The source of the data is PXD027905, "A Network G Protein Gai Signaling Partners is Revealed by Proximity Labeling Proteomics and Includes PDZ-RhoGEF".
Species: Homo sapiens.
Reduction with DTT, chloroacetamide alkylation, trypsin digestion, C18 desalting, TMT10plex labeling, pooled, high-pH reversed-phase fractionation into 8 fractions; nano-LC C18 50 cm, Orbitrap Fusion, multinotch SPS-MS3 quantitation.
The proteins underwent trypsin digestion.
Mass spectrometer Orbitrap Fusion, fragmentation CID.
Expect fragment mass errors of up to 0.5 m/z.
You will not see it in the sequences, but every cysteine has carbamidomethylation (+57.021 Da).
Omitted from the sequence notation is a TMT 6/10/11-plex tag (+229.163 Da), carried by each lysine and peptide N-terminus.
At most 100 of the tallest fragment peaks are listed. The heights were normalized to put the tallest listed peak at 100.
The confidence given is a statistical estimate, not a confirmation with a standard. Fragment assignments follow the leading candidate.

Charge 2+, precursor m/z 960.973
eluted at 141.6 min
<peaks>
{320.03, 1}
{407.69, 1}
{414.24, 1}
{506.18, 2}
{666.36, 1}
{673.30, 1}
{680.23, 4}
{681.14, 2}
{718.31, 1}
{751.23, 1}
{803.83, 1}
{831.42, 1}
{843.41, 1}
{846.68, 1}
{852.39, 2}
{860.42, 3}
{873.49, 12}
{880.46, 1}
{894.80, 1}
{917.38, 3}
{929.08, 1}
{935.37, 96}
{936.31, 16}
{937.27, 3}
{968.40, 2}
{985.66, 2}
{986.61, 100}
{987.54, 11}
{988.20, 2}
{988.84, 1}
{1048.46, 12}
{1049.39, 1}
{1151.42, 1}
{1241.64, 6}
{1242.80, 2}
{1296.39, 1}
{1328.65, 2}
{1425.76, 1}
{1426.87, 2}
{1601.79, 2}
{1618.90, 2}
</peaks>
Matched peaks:
506.18 y4
680.23 y6
935.37 y9
1048.46 y10
873.49 b7
986.61 b8
1241.64 b11
1601.79 b14
917.38 y9-H2O
681.14 y6 13C
936.31 y9 13C
987.54 b8 13C
1049.39 y10 13C
1242.80 b11 13C
Putative IDs:
#1 GLESGSLIPSASSWN(+0.98)GE (0.95)
Monoisotopic mass: 1919.9315 Da; Backbone bonds with an ion: 5 of 16; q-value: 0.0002; Source protein: Interferon-induced protein with tetratricopeptide repeats 2 (IFIT2, P09913); Position in protein: 456-472; Species: Homo sapiens; Precursor neutral mass: 1919.931 Da; Residues the ladder does not order: G1-L7, P9-A11, N15-E17